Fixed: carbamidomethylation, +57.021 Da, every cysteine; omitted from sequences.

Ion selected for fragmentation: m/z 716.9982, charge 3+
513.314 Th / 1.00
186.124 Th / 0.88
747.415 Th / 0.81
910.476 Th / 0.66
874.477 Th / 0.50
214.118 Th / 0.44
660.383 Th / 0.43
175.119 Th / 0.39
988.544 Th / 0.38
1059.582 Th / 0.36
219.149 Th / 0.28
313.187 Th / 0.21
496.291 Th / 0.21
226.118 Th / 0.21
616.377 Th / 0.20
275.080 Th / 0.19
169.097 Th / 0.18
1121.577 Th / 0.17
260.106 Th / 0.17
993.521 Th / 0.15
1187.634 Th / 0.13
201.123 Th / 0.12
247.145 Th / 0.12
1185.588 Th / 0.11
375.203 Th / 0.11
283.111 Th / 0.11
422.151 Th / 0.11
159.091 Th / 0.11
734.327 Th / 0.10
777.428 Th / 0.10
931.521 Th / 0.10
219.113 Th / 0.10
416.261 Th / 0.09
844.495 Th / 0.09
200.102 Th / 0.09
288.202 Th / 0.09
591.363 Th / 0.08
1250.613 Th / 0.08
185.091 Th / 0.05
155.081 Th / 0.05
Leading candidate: NVVCNFTEGAM[Oxidation]YSFPQIR
Chance of being right: 99%
Competing matches: nothing close
Mods: oxidation on M11
Molecular formula: C94H141N25O29S2
Calculated monoisotopic mass: 2147.9768 Da
Precursor error: -1.9 ppm
Backbone bonds with an ion: 10 of 17
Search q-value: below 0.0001
Fragment ions:
175.119	y1
186.124	a2
214.118	b2
226.118	internal-PQ
260.106	internal-VC
275.080	internal-CN
288.202	y2
313.187	b3
416.261	y3
422.151	internal-CNF
496.291	y4-NH3
513.314	y4
660.383	y5
734.327	b6
747.415	y6
910.476	y7
993.521	y8-CH4SO
1121.577	y10-CH4SO
1250.613	y11-CH4SO

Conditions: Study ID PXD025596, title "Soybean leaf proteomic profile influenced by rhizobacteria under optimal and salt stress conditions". The sample derives from Glycine max. Recorded for this sample: material: leaf; setting: growth chamber, vermiculite; time: 28 days after planting. Peptides were produced with trypsin as the protease. The data come from Q Exactive HF.